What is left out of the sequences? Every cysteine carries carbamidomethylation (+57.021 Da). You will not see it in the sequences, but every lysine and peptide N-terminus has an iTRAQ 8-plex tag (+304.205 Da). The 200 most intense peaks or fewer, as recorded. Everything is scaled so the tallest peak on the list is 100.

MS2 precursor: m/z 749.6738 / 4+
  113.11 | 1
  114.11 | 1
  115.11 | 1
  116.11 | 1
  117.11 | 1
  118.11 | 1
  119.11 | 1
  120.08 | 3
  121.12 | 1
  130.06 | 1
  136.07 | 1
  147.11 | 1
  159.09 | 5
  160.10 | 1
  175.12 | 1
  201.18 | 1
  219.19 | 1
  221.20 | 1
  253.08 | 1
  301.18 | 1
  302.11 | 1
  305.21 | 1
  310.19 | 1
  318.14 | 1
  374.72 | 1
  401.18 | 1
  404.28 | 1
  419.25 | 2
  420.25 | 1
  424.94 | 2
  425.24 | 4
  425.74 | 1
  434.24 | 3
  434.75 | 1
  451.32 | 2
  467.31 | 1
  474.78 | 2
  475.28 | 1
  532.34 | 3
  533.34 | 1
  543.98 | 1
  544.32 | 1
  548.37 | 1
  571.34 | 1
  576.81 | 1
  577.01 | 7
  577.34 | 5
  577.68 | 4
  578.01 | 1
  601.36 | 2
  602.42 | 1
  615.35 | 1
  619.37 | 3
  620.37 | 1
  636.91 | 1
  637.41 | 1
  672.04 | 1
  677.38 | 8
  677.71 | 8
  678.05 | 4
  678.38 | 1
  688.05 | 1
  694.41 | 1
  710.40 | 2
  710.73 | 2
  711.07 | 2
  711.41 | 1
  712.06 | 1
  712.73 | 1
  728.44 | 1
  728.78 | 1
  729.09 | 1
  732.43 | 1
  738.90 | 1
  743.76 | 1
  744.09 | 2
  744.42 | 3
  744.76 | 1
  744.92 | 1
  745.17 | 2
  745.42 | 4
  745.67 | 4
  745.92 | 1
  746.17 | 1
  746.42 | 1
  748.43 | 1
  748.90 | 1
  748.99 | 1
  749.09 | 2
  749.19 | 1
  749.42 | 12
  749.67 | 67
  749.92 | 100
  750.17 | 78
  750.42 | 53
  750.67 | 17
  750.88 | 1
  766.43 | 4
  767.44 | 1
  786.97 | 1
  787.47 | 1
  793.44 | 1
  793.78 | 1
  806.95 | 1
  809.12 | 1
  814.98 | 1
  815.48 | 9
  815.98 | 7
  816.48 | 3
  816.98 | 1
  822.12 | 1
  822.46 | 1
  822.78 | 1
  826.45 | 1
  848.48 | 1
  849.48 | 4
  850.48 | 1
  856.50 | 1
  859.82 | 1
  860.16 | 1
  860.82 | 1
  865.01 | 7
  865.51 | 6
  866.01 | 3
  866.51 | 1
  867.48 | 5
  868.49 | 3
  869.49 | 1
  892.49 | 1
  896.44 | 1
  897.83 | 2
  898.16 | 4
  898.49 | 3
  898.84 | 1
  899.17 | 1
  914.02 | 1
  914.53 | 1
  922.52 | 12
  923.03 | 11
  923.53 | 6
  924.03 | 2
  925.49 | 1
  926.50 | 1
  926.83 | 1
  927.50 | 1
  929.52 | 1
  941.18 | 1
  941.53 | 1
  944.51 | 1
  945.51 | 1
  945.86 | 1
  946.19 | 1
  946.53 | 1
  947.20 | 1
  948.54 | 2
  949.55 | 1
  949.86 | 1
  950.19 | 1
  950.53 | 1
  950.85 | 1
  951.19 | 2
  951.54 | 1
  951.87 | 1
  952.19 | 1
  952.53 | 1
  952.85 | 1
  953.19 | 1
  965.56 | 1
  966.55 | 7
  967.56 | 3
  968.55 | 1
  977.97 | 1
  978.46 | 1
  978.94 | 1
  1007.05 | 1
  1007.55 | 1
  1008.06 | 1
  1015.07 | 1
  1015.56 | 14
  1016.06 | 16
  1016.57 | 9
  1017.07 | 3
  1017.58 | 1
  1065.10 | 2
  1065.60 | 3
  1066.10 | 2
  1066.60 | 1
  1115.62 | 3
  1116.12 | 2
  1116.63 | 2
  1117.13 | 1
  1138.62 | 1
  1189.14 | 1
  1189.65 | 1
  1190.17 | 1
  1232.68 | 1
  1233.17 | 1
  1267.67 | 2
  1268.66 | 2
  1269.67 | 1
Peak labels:
reporter ion	113.11
reporter ion	114.11
reporter ion	115.11
reporter ion	116.11
reporter ion	117.11
reporter ion	118.11
reporter ion	119.11
reporter ion	121.12
imm. W	159.09
imm. W iso1	160.10
y1	175.12
internal WD	302.11
internal VWD	401.18
b1	419.25
y7(3+)	424.94
b2	532.34
b2 iso1	533.34
y11(3+)	543.98
y11(3+) iso1	544.32
y4	571.34
y12(3+)	577.01
y12(3+) iso1	577.34
y12(3+) iso2	577.68
y12(3+) iso3	578.01
b3-18	601.36
y13(3+)	615.35
b3	619.37
b3 iso1	620.37
y7(2+)	636.91
y7(2+) iso1	637.41
y14(3+)	677.38
y14(3+) iso1	677.71
y14(3+) iso2	678.05
y14(3+) iso3	678.38
y15(3+)	710.40
y15(3+) iso1	710.73
y15(3+) iso2	711.07
y15(3+) iso3	711.41
y16(3+)	744.09
y16(3+) iso1	744.42
y16(3+) iso2	744.76
parent-18(4+)	745.17
parent-17(4+)	745.42
parent-17(4+) iso1	745.67
parent-17(4+) iso2	745.92
parent-17(4+) iso3	746.17
parent(4+)	749.67
parent(4+) iso1	749.92
parent(4+) iso2	750.17
parent(4+) iso3	750.42
b4	766.43
b4 iso1	767.44
y10(2+)	786.97
y10(2+) iso1	787.47
b16(3+)	809.12
y11(2+)	815.48
y11(2+) iso1	815.98
y11(2+) iso2	816.48
y11(2+) iso3	816.98
y18(3+)	822.12
y18(3+) iso1	822.46
b5-18	849.48
b5-18 iso1	850.48
y12-17(2+)	856.50
y19(3+)	859.82
y19(3+) iso1	860.16
y12(2+)	865.01
y12(2+) iso1	865.51
y12(2+) iso2	866.01
y12(2+) iso3	866.51
b5	867.48
b5 iso1	868.49
b5 iso2	869.49
y13-17(2+)	914.02
y13-17(2+) iso1	914.53
y13(2+)	922.52
y13(2+) iso1	923.03
y13(2+) iso2	923.53
y13(2+) iso3	924.03
b19(3+)	941.18
b6-18	948.54
b6-18 iso1	949.55
b6	966.55
b6 iso1	967.56
b6 iso2	968.55
y14-17(2+)	1007.05
y14-17(2+) iso1	1007.55
y14-17(2+) iso2	1008.06
y14(2+)	1015.56
y14(2+) iso1	1016.06
y14(2+) iso2	1016.57
y14(2+) iso3	1017.07
y15(2+)	1065.10
y15(2+) iso1	1065.60
y15(2+) iso2	1066.10
y15(2+) iso3	1066.60
y16(2+)	1115.62
y16(2+) iso1	1116.12
y16(2+) iso2	1116.63
y16(2+) iso3	1117.13
y17(2+)	1189.14
y17(2+) iso1	1189.65
y18(2+)	1232.68
y18(2+) iso1	1233.17
b8	1267.67
b8 iso1	1268.66
b8 iso2	1269.67
Candidates, best first:
1. NISFTVWDVGGQDKIRPLWR, very strong
PTMs: only the fixed ones; Theoretical neutral mass: 2994.6653 Da; Taxon: Phaeodactylum tricornutum; Measured neutral mass: 2994.666 Da

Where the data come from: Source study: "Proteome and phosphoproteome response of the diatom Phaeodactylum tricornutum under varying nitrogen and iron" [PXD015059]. The sample was obtained from Phaeodactylum tricornutum. The sample: material: cells. Protease used: trypsin. The spectra were recorded on LTQ Orbitrap Velos.